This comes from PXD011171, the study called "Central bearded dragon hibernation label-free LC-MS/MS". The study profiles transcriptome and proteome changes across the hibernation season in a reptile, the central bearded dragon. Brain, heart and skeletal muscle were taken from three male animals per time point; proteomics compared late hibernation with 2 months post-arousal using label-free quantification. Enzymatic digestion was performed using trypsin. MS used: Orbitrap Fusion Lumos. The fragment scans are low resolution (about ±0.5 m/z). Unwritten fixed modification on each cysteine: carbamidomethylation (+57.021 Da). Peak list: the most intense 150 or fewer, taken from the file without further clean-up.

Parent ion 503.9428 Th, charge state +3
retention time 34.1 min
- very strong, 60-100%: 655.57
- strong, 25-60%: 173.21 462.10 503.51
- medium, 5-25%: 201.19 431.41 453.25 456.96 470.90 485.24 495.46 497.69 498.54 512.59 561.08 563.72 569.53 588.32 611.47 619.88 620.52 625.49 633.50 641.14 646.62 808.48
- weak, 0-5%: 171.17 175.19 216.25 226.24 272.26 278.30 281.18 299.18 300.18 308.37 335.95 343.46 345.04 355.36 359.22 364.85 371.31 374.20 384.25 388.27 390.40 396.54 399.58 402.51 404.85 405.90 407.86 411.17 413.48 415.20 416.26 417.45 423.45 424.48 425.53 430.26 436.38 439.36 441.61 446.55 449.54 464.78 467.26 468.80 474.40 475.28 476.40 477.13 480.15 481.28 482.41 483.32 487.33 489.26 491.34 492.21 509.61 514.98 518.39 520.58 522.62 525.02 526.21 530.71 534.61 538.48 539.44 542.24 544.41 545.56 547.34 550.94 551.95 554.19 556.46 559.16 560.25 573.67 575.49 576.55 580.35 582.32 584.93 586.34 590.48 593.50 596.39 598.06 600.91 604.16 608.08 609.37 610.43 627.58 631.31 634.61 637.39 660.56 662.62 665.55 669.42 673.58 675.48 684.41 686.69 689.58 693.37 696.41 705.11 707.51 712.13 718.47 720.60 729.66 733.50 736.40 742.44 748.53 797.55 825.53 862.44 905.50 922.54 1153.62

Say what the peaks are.
175.19 [y1]; 388.27 [y3]; 544.41 [y5]; 825.53 [y8]; 922.54 [y9]; 462.10 [y9²⁺]; 569.53 [y11²⁺]; 619.88 [y12²⁺]; 655.57 [y13²⁺]; 201.19 [b2]; 272.26 [b3]; 588.32 [b6]; 646.62 [y13-H2O²⁺]; 173.21 [a2]; 453.25 [y9-NH3²⁺ or y9-H2O²⁺]; 512.59 [y10²⁺ or b11²⁺]

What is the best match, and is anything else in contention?
TVATNTPPSPGVGRR [99%]

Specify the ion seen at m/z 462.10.
The ion y9²⁺ gives the peak at m/z 462.10; it corresponds to the last 9 residues (PPSPGVGRR), charge 2+.

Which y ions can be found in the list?
y1, y3, y5, y8, y9, y11, y12 and y13.